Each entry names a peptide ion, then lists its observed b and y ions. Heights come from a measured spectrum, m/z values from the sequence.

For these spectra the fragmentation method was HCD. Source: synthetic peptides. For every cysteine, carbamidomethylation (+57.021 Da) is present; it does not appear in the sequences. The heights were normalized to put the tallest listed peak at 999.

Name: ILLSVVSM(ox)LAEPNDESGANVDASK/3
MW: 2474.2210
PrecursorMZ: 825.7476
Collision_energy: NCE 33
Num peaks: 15
147.113 608 y1
227.175 650 b2
234.145 487 y2
305.182 185 y3
381.193 323 y8^2
420.209 365 y4
633.320 347 y6
652.292 505 y13^2
704.357 187 y7
761.379 713 y8
848.411 701 y9
859.496 211 b8
1092.480 323 y11
1206.523 277 y12
1303.576 999 y13

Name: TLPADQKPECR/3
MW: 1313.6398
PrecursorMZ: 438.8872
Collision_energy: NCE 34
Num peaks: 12
175.119 492 y1
215.139 113 b2
281.126 62 y4^2
335.150 142 y2
466.716 104 y7^2
502.235 218 y8^2
550.761 171 y9^2
561.245 999 y4
689.340 168 y5
817.398 132 y6
932.425 108 y7
1003.463 103 y8

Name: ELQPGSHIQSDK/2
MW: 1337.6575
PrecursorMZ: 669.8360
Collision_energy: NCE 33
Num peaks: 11
147.113 92 y1
243.134 80 b2
349.172 64 y3
371.193 97 b3
477.230 95 y4
484.743 291 y9^2
590.314 81 y5
727.373 71 y6
814.405 46 y7
871.427 100 y8
968.480 999 y9

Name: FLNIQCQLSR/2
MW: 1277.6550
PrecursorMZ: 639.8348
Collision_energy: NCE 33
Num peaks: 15
175.119 108 y1
261.160 344 b2
262.151 131 y2
375.203 363 b3
375.235 65 y3
396.195 21 y6^2
452.737 15 y7^2
488.287 36 b4
503.294 91 y4
509.759 7 y8^2
663.324 419 y5
791.383 878 y6
904.467 439 y7
1018.510 999 y8
1131.594 63 y9

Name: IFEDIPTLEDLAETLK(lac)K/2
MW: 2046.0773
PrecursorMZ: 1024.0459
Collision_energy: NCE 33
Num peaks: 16
147.113 363 y1
261.160 984 b2
347.229 240 y2
390.202 160 b3
460.313 168 y3
505.229 999 b4
561.361 271 y4
618.313 94 b5
690.403 180 y5
761.440 193 y6
874.524 162 y7
929.498 92 b8
989.551 200 y8
1118.594 351 y9
1231.678 174 y10
1429.778 570 y12

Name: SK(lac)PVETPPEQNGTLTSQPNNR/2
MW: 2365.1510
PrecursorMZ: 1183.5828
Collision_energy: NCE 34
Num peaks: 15
175.119 98 y1
288.155 241 b2
289.162 55 y2
385.208 59 b3
484.277 69 b4
500.258 446 y4
715.348 78 y6
816.396 141 y7
826.903 999 y15^2
929.480 98 y8
1087.549 155 y10
1201.592 82 y11
1555.746 199 y14
1652.799 489 y15
1753.846 73 y16

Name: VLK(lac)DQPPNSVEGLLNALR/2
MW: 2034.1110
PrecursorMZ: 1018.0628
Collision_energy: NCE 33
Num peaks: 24
175.119 89 y1
213.160 45 b2
288.203 34 y2
359.240 41 y3
413.276 197 b3
473.283 90 y4
528.303 75 b4
586.367 87 y5
641.859 47 y12^2
656.361 46 b5
690.386 592 y13^2
699.451 24 y6
753.414 6 b6
756.473 201 y7
885.515 187 y8
984.584 76 y9
1051.542 5 b9
1071.616 106 y10
1185.659 60 y11
1282.711 347 y12
1379.764 999 y13
1507.823 64 y14
1622.850 115 y15
1822.966 11 y16

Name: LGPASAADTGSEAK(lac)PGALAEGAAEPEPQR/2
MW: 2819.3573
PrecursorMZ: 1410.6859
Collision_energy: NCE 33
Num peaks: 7
175.119 179 y1
400.230 581 y3
626.326 639 y5
683.336 148 b8
954.464 400 y9
1267.628 166 y12
1492.739 999 y15

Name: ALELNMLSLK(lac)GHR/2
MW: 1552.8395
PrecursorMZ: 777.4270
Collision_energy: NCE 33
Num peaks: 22
175.119 367 y1
185.128 735 b2
312.178 55 y2
314.171 539 b3
369.199 286 y3
427.255 48 b4
507.282 22 y8^2
541.298 47 b5
564.303 28 y9^2
569.315 222 y4
620.845 42 y10^2
672.339 71 b6
682.399 192 y5
685.366 29 y11^2
769.432 999 y6
785.423 17 b7
882.516 789 y7
1013.556 470 y8
1127.599 843 y9
1240.683 362 y10
1242.676 83 b11
1369.726 182 y11